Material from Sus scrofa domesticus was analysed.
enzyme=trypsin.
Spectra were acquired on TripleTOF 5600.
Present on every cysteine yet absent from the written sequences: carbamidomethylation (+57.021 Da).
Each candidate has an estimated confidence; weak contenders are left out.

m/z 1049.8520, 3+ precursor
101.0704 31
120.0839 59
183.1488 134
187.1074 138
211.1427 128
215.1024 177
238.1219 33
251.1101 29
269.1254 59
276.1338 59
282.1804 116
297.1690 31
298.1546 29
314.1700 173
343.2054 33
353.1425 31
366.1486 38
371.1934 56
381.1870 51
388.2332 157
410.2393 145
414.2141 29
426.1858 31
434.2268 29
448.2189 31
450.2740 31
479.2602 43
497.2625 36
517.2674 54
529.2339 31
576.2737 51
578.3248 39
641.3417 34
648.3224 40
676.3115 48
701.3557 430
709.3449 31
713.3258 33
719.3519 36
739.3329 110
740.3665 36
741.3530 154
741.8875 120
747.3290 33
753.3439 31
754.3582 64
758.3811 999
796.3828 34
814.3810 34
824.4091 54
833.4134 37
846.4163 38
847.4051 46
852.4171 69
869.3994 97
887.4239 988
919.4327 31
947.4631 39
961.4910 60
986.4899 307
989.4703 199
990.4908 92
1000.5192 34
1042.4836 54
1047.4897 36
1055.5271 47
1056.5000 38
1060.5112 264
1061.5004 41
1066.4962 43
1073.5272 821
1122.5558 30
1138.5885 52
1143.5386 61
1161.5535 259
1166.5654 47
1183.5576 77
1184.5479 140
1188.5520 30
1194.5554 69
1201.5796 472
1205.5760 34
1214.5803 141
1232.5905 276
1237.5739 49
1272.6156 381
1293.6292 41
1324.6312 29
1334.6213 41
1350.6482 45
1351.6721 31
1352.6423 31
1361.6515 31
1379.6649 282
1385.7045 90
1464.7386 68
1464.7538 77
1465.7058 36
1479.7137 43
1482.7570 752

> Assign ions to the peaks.
101.0704 is immonium Q | 183.1488 is int. PL-CO | 187.1074 is a2 | 211.1427 is int. PL | 215.1024 is b2 | 276.1338 is int. FQ | 282.1804 is int. PLA | 314.1700 is b3 | 381.1870 is int. HATA | 388.2332 is y3 | 410.2393 is int. PLAQ | 414.2141 is int. YLH | 448.2189 is int. TAFQ | 517.2674 is y4 | 576.2737 is b5 | 701.3557 is y6 | 739.3329 is b6 | 740.3665 is y7-H2O | 741.3530 is y7-NH3 | 741.8875 is y14++ | 754.3582 is b13++ | 758.3811 is y7 | 824.4091 is b15-H2O++ | 833.4134 is b15++ | 852.4171 is b7 | 869.3994 is y8-H2O | 887.4239 is y8 | 986.4899 is y9 | 989.4703 is b8 | 1042.4836 is b9-H2O | 1055.5271 is y10-H2O | 1056.5000 is y10-NH3 | 1060.5112 is b9 | 1073.5272 is y10 | 1122.5558 is b21-NH3++ | 1143.5386 is b10-H2O | 1161.5535 is b10 | 1183.5576 is y11-H2O | 1184.5479 is y11-NH3 | 1201.5796 is y11 | 1214.5803 is b11-H2O | 1232.5905 is b11 | 1272.6156 is y12 | 1351.6721 is a12 | 1361.6515 is b12-H2O | 1379.6649 is b12 | 1385.7045 is y13 | 1464.7386 is y14-H2O | 1465.7058 is y14-NH3 | 1482.7570 is y14

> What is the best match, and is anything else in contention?
DVVFDYLHATAFQGTPLAQSVEGPSENVR
Estimated confidence: 99%

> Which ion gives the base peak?
The ion observed at m/z 758.3811 is y7. It represents the last 7 residues (GPSENVR), charge 1+.

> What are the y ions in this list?
y3, y4, y6, y7, y8, y9, y10, y11, y12, y13 and y14.